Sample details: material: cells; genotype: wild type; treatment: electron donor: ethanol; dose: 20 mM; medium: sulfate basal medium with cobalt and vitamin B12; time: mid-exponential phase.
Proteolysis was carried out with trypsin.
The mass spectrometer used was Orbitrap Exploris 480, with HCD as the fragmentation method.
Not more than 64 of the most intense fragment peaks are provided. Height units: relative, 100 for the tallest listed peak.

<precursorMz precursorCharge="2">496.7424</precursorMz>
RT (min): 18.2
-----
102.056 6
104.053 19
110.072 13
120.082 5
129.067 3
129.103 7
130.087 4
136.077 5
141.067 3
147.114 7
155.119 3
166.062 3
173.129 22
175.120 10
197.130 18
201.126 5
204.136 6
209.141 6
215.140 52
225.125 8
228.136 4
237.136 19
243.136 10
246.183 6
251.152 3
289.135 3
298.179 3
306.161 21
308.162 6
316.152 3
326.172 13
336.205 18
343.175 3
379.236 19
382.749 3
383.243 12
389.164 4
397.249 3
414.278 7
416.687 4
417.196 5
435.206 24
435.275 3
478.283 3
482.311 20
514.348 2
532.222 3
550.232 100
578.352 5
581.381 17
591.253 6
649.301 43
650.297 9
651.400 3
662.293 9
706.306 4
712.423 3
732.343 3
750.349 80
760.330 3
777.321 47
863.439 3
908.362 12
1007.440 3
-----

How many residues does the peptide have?
Number of residues: 8.

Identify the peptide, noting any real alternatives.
{"ELTVDEMR": 0.99}

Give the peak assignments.
ion	m/z
y1	175.120
y2	306.161
y3	435.206
y4	550.232
y5	649.301
y6	750.349
y7	863.439
b2	243.136
y2-NH3	289.135
y3-H2O	417.196
y4-H2O	532.222
y5-H2O(2+)	316.152
y6-H2O	732.343
b2-H2O	225.125
b3-H2O	326.172
a1	102.056
a2	215.140
internal-TV-CO	173.129
internal-TV	201.126
imm. M	104.053
Likely also present: ADRFGDDMVVHVK, charge 3, m/z 496.92; its peaks: y1 147.114, y2 246.183, b3 343.175, y3 383.243, y4 482.311, y5 581.381, b6 662.293, y6 712.423, b7 777.321, b8 908.362